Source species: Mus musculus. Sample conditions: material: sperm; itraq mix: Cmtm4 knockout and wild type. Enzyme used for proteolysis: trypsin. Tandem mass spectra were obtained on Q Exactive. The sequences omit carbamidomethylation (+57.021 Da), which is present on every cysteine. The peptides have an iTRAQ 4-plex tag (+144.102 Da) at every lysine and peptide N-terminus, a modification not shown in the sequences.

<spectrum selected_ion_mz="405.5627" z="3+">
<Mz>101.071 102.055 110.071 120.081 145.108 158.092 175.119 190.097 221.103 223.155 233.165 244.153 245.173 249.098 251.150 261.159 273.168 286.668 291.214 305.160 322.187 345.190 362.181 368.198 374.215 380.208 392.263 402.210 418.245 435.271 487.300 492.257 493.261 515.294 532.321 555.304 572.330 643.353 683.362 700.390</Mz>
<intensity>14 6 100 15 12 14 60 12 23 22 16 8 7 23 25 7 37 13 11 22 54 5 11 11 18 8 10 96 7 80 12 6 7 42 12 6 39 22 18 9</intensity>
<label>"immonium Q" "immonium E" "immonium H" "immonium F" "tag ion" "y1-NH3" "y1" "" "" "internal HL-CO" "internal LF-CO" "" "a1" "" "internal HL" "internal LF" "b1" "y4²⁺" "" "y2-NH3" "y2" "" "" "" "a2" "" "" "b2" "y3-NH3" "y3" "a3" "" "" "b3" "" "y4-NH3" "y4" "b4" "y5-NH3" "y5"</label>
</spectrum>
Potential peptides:
  QEIQHLFR [confident]
Molecular formula: C52[13C]3H87N16[15N]O14
Monoisotopic mass: 1213.6689 Da
Backbone bonds with an ion: 7 of 7
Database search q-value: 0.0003
Source protein: Dolichyl-diphosphooligosaccharide--protein glycosyltransferase subunit 2 (Rpn2, Q9DBG6)
Residues: 524-531
Precursor neutral mass: 1213.666 Da
Residues the ladder does not order: none